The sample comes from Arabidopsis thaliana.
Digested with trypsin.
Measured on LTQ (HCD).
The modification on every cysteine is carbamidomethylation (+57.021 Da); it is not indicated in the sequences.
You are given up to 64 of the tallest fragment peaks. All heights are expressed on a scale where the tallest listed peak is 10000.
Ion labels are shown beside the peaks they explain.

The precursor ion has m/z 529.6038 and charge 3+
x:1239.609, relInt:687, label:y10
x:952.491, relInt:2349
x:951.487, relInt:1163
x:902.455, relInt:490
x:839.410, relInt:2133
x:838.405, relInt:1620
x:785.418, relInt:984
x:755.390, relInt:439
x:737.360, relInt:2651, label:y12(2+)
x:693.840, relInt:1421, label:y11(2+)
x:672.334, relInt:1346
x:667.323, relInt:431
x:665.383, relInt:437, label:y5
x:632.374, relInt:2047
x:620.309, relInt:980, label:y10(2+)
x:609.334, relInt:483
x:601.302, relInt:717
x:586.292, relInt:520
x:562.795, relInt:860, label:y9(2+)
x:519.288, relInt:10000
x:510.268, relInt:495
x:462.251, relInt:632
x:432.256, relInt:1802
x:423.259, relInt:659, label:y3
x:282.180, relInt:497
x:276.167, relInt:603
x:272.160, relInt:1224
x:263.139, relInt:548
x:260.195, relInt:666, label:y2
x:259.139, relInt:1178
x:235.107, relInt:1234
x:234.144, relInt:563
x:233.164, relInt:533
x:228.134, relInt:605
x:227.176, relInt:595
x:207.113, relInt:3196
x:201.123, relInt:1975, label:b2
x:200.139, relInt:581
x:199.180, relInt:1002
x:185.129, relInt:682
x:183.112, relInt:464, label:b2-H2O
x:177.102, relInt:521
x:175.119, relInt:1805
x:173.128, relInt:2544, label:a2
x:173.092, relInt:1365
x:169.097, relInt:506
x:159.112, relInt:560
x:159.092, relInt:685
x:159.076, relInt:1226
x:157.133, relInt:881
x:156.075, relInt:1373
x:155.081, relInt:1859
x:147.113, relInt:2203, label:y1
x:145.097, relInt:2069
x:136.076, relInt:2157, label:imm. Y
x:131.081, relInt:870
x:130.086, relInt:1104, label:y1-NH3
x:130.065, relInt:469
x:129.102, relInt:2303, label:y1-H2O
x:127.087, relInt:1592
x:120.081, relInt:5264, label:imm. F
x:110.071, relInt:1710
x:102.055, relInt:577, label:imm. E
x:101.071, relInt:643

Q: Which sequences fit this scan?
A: ISFDDTDKLEYLK
Probability correct: 0.99
Probably mixed in: TALSHVDNLISGVTR (3+), giving 173.092 b2, 175.119 y1, 276.167 y2, 432.256 y4, 510.268 b5, 519.288 y5, 609.334 b6, 632.374 y6, 838.405 b8, 951.487 b9